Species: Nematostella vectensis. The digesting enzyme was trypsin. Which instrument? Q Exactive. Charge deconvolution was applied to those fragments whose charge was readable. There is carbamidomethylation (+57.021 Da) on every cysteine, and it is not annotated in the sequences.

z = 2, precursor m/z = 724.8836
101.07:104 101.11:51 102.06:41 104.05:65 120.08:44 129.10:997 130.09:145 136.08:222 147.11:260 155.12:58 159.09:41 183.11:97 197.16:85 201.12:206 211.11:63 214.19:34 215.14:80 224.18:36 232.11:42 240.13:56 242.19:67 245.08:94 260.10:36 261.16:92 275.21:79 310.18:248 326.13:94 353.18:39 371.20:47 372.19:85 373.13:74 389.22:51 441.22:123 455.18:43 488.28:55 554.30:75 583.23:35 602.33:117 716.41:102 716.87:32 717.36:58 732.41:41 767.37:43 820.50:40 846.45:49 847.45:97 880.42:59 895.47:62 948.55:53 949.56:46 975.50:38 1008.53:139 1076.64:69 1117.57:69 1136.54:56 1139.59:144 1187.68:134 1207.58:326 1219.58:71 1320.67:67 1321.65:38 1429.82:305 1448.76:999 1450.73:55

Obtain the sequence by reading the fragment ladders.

From precursor m/z 724.8836 and charge 2+, the neutral mass comes to 1447.753 Da.

In the y series, reading runs from the C-terminus and begins at water plus a proton (19.018):
y1 147.11: +128.09 = K
y2 310.18: +163.07 = Y
y3 441.22: +131.04 = M
y4 554.30: +113.08 = L/I
y5 717.36: +163.06 = Y
y6 880.42: +163.06 = Y
y8 1136.54: +256.12 = a gap consistent with Q + Q
y9 1207.58: +71.04 = A
y10 1320.67: +113.09 = L/I
Step from the final y ion to the whole peptide (MH+): 128.09 = K

The b ions, taken from the N-terminus, build up from a proton (1.007):
b2 242.19: +241.18 = possibly K + L/I (order not shown)
b(n) 732.41: +490.22 = an unassigned stretch
b(n) 895.47: +163.06 = Y
b(n) 1139.59: +244.12 = possibly F + P, or L/I + M (order not shown)
What remains between the final b ion and the whole peptide (MH+, less water)? 291.16 = possibly K + Y (order not shown)

Partial sequence: KLA(256.12 Da)YYLMYK. Mass does not tell L from I, so L stands for either.

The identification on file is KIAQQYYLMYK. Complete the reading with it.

256.12 Da is QQ, whose residues add up to 256.117.
Calculated mass 1447.753 Da; observed 1447.753 Da.

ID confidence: 99%
Annotated peaks: 101.07 is imm. Q, 101.11 is a1, 104.05 is imm. M, 129.10 is y1-H2O, 130.09 is y1-NH3, 136.08 is imm. Y, 147.11 is y1, 214.19 is a2, 224.18 is b2-H2O, 242.19 is b2, 310.18 is y2, 441.22 is y3, 554.30 is y4, 717.36 is y5, 732.41 is b6, 880.42 is y6, 895.47 is b7, 1136.54 is y8, 1139.59 is b9, 1207.58 is y9, 1320.67 is y10, 1448.76 is parent